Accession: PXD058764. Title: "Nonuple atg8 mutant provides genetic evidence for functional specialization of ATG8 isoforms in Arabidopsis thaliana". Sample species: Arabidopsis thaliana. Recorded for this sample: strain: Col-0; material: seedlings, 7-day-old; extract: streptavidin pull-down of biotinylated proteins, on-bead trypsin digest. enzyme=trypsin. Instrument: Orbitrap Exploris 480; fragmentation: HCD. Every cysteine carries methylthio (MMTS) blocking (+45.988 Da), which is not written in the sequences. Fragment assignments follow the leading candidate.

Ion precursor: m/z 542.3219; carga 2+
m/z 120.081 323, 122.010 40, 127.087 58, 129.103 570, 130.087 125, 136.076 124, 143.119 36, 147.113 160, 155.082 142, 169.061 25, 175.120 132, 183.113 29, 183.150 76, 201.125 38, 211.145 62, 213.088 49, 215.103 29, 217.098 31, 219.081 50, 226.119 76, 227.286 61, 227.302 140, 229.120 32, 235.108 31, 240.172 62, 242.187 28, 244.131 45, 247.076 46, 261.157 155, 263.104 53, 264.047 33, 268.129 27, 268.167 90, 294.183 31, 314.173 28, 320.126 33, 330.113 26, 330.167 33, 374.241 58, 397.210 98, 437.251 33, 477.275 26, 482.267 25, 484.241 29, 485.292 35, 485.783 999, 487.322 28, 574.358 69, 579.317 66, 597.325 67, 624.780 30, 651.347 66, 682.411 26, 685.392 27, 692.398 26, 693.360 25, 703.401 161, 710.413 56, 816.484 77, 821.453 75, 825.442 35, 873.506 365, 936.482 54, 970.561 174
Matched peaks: y1 147.113; y2 261.157; y3 374.241; y4 487.322; y5 574.358; y6 703.401; y7 816.484; y8 873.506; y9 970.561; y9²⁺ 485.783; b2 211.145; b3 268.167; b6 597.325; b7 710.413; y1-H2O 129.103; y1-NH3 130.087; y2-NH3 244.131; y6-H2O 685.392; y9-NH3²⁺ 477.275; b6-H2O 579.317; b7-H2O 692.398; a2 183.150; a3 240.172; a7 682.411; internal PG-CO 127.087; internal PG 155.082; internal SL-H2O 183.113; internal SL 201.125; internal IQ(deam)S 330.167; internal PGIQ(deam) 397.210; internal PGIQ(deam)S 484.241
Best match: IPGIQ(deam)SLINK (very high, 99%)
Calculated monoisotopic mass: 1082.6336 Da
Error: -4.0 ppm
Share of listed intensity explained: 68%
Observed mass: 1082.629 Da